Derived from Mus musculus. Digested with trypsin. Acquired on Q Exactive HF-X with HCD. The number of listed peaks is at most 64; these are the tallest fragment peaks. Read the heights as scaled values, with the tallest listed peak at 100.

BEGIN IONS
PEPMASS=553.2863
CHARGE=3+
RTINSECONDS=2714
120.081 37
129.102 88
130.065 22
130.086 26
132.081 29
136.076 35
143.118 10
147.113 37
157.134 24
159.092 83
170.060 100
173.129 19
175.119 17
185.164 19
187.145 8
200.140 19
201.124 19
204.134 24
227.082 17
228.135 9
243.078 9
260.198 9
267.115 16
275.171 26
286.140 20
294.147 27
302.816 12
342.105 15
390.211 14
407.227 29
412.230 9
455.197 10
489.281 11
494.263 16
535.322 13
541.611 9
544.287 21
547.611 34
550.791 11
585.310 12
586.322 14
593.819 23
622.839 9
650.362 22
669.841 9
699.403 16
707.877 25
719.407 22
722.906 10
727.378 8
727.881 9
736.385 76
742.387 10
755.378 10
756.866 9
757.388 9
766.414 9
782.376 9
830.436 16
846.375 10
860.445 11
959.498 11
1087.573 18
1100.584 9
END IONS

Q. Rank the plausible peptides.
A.
1. WGDLVQVERYHAGK (confident, 99%)

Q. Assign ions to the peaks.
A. 129.102 [y1-H2O]; 130.086 [y1-NH3]; 136.076 [imm. Y]; 147.113 [y1]; 159.092 [imm. W]; 204.134 [y2]; 275.171 [y3]; 286.140 [int(GDL)]; 412.230 [y4]; 544.287 [y9++]; 547.611 [p-NH3+++]; 585.310 [y10-NH3++]; 593.819 [y10++]; 650.362 [y11++]; 707.877 [y12++]; 727.378 [y13-H2O++]; 727.881 [y13-NH3++]; 736.385 [y13++]; 860.445 [y7]; 959.498 [y8]; 1087.573 [y9]